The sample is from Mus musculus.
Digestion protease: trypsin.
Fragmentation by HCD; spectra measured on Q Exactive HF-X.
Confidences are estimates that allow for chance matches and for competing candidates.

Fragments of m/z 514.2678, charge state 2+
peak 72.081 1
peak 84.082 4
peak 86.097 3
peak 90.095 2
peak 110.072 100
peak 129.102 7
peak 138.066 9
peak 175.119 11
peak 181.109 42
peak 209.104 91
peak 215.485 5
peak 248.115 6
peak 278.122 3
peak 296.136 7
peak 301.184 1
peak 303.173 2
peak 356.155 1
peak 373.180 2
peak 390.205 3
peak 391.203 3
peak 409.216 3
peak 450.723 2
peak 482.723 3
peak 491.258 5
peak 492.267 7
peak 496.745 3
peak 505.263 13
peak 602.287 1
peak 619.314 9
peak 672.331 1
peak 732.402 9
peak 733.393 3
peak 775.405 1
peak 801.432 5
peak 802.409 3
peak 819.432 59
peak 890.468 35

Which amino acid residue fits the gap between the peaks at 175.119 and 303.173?
Delta = 128.054; match: glutamine (Q) (residue mass 128.059).

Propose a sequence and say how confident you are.
HASLQTSQR
Confidence in the match: almost certain, 99%

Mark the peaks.
* 86.10 = imm(L/I)
* 110.07 = imm(H)
* 175.12 = y1
* 181.11 = a2
* 209.10 = b2
* 278.12 = b3-H2O
* 296.14 = b3
* 303.17 = y2
* 373.18 = y3-NH3
* 390.21 = y3
* 391.20 = b4-H2O
* 409.22 = b4
* 491.26 = y4
* 505.26 = precursor-H2O++
* 602.29 = y5-NH3
* 619.31 = y5
* 732.40 = y6
* 801.43 = y7-H2O
* 802.41 = y7-NH3
* 819.43 = y7
* 890.47 = y8

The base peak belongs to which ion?
The peak at m/z 110.072 belongs to imm(H), i.e. the immonium ion of histidine.

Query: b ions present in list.
b2, b3 and b4.

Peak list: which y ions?
y1, y2, y3, y4, y5, y6, y7 and y8.